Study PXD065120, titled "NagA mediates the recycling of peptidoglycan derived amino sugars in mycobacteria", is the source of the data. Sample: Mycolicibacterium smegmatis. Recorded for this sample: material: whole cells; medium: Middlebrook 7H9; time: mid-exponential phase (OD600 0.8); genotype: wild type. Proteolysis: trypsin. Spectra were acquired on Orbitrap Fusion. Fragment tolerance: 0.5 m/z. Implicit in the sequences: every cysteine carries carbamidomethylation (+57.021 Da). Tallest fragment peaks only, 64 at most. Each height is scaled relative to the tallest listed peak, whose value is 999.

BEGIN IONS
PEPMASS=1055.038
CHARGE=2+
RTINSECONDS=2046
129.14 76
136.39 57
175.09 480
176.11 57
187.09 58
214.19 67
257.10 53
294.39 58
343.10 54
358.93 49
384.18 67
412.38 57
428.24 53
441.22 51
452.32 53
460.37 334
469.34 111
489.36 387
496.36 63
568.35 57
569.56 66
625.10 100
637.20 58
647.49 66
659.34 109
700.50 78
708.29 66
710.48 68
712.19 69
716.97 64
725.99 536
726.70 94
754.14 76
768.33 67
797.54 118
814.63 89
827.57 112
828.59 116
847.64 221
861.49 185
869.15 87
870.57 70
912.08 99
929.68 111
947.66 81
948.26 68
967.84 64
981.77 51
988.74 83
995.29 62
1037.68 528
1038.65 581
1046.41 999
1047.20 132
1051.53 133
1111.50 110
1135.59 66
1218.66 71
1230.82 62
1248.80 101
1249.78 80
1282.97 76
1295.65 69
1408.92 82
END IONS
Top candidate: SKAEAGDSDLHALLPDSARR [firm, 99%]
Modifications: none | Molecular formula: C87H145N29O32 | Calculated mass: 2108.0610 Da | Share of listed intensity explained: 50% | Cleavages seen: 11 of 19 | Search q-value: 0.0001 | Measured neutral mass: 2108.061 Da | Order not shown by the fragments: S1-K2, A5-D7, S8-D9, A12-L13, P15-D16, S17-R19
Labelled peaks:
y1 175.09
y3-18 384.18
b5-18 469.34
y4 489.36
y10^2 568.35
y11^2 625.10
b7 659.34
y13^2 725.99
y7-17 797.54
y7 814.63
y16^2 847.64
b9 861.49
y17^2 912.08
y18^2 947.66
p-18^2 1046.41
b11 1111.50
y10 1135.59
y11-18 1230.82
y11 1248.80
y11 M+1 1249.78
b13 1295.65
b14 1408.92